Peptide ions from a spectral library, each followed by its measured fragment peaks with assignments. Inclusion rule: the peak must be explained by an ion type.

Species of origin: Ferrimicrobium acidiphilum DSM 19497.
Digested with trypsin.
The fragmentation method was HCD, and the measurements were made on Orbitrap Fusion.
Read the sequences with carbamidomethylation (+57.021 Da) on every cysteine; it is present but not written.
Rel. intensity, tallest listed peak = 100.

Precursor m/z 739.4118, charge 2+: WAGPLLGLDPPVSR
155.081 4 "internal-GP"
159.091 8 "imm. W"
211.144 4 "internal-PL"
268.165 7 "internal-GPL"
497.289 3 "a5"
525.285 5 "b5"
555.326 100 "y5"
582.349 4 "y11++"
610.374 4 "a6"
638.363 8 "b6"
670.362 5 "y6"
783.449 4 "y7"
840.460 39 "y8"
923.488 4 "b9"
953.542 14 "y9"
1066.607 4 "y10"
1220.722 6 "y12"
Match confidence: very high, 99%

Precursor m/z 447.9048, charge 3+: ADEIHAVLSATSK
129.102 10 "y1-H2O"
130.086 5 "y1-NH3"
147.112 11 "y1"
159.076 30 "a2"
187.070 25 "b2"
201.122 5 "internal-LS"
209.102 9 "internal-HA"
216.134 6 "y2-H2O"
217.082 3 "internal-DE-CO"
234.144 21 "y2"
245.076 16 "internal-DE"
251.150 9 "internal-IH"
283.632 4 "b5++"
316.112 4 "b3"
317.180 3 "y3-H2O"
319.150 4 "b6++"
335.192 22 "y3"
362.181 9 "internal-EIH-H2O"
380.193 13 "internal-EIH"
406.228 13 "y4"
451.233 8 "internal-EIHA"
457.258 90 "y9++"
475.250 6 "y5-H2O"
493.261 54 "y5"
495.220 14 "internal-DEIH"
513.801 30 "y10++"
538.262 4 "a5"
566.258 21 "b5"
569.317 38 "y11-H2O++"
578.322 30 "y11++"
588.336 4 "y6-H2O"
606.346 48 "y6"
609.303 4 "a6"
626.830 17 "y12-H2O++"
635.836 100 "y12++"
637.296 22 "b6"
687.406 4 "y7-H2O"
705.414 42 "y7"
718.352 6 "b7-H2O"
736.363 22 "b7"
758.445 6 "y8-H2O"
776.451 71 "y8"
849.448 4 "b8"
913.510 29 "y9"
918.461 7 "b9-H2O"
936.479 4 "b9"
Match confidence: very high, 99%